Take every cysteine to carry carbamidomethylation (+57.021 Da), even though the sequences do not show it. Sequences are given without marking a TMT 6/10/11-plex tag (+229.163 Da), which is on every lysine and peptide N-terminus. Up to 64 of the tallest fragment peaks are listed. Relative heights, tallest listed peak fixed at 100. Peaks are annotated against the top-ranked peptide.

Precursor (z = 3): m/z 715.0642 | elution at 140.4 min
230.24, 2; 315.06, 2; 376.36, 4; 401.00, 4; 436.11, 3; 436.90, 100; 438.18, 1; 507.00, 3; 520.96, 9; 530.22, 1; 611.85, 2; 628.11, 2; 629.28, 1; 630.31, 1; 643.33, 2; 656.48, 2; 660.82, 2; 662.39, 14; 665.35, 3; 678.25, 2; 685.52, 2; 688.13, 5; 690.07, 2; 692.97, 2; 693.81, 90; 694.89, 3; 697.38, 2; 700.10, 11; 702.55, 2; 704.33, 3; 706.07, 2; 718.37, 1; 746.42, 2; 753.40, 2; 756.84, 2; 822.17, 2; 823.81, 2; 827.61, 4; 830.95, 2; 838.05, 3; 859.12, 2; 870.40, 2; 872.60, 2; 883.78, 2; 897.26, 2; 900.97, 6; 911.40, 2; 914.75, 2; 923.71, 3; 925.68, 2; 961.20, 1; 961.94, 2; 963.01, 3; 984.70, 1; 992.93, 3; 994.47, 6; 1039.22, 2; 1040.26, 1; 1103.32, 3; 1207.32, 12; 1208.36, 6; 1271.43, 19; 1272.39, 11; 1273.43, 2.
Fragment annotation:
  1271.43 y(10)
  693.81 y(11)(2+) +D
  900.97 y(13)(2+) +GK
  436.90 b(4)(2+)
  520.96 b(6)(2+) +PA
  700.10 b(9)(2+) +PFN
  838.05 b(11)(2+) +LY
  1272.39 y(10) iso1
Peptide call: IGKDPAPFNLYM[Oxidation]FR, 0.99
Mods: oxidation on M12
Elemental formula: C95[13C]8H157N21[15N]2O24S
Mass error: +0.3 ppm
Explained intensity: 62%
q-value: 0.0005
Protein's organism: Homo sapiens
Neutral mass: 2142.171 Da

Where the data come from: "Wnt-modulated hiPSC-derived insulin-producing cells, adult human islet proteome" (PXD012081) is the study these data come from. The sample was prepared from Homo sapiens. enzyme=trypsin. Acquisition: CID on Orbitrap Fusion. Fragment m/z values are accurate only to about 0.5.